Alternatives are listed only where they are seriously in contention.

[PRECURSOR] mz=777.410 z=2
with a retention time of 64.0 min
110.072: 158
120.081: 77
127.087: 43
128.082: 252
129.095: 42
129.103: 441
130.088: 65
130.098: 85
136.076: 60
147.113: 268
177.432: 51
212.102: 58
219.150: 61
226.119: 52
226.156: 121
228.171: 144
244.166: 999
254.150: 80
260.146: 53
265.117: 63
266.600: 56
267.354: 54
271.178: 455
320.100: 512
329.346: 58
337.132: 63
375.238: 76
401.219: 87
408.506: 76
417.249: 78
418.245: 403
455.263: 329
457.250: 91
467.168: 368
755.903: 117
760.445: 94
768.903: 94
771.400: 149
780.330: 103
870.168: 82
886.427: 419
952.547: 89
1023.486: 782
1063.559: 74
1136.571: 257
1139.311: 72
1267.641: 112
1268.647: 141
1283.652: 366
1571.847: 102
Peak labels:
* 244.166 = y2
* 1023.486 = y9
* 271.178 = b2
* 129.103 = y1-18
* 886.427 = y8
* 418.245 = b3
* 1283.652 = y11
* 455.263 = y4
* 147.113 = y1
* 1136.571 = y10
* 110.072 = immonium H
* 771.400 = y7
* 226.156 = y2-18
* 768.903 = parent-17^2+
* 401.219 = b3-17
* 254.150 = b2-17
* 120.081 = immonium F
* 130.088 = y1-17
* 212.102 = PN internal
Peptide call: (+43.01)-VKFIHDQTSPNPK (0.99)
Modifications: carbamylation on the N-terminus
Theoretical neutral mass: 1552.7998 Da
Neutral mass: 1552.805 Da
Order not fixed by the main ion series: V1-K2, Q7-S9, P10-N11

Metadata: The biological source of the sample is Homo sapiens. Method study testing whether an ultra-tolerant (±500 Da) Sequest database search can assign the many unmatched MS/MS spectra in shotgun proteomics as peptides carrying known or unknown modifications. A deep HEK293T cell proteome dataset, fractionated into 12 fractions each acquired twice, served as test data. The sample: strain: HEK293T; material: cells; method: Q Exactive, data-dependent MS/MS. The proteins were cleaved with trypsin. Peptide fragmentation: HCD.